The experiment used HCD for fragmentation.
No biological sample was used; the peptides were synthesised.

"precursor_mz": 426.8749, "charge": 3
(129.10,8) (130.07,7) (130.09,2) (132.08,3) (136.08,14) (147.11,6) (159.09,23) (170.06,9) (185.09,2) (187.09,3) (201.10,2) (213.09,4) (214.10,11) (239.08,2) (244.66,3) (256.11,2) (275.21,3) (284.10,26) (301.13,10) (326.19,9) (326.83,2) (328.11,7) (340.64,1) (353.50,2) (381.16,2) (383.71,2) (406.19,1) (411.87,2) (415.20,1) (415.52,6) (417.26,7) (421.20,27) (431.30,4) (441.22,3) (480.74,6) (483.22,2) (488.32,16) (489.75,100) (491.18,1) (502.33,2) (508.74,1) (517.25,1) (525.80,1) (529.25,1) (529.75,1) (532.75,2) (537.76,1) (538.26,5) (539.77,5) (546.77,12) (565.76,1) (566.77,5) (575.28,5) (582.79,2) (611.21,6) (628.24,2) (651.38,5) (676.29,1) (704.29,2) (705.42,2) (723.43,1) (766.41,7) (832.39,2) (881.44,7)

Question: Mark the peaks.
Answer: 129.10 = y(1)-H2O; 130.09 = y(1)-NH3; 136.08 = imm. Y; 147.11 = y(1); 159.09 = imm. W; 185.09 = int(PD-CO); 213.09 = int(PD); 244.66 = y(5)²⁺; 275.21 = y(2); 284.10 = b(2)-NH3; 301.13 = b(2); 326.19 = y(6)²⁺; 326.83 = y(9)³⁺; 328.11 = int(PDD); 381.16 = b(3)-NH3; 383.71 = y(7)²⁺; 421.20 = precursor-NH3³⁺; 431.30 = y(4); 441.22 = y(8)²⁺; 480.74 = y(9)-H2O²⁺; 488.32 = y(5); 489.75 = y(9)²⁺; 491.18 = int(PDDY); 537.76 = y(10)-H2O²⁺; 538.26 = y(10)-NH3²⁺; 546.77 = y(10)²⁺; 611.21 = b(5)-NH3; 628.24 = b(5); 651.38 = y(6); 766.41 = y(7); 881.44 = y(8)

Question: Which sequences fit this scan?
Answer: WNPDDYGGVKK
Probability correct: 99%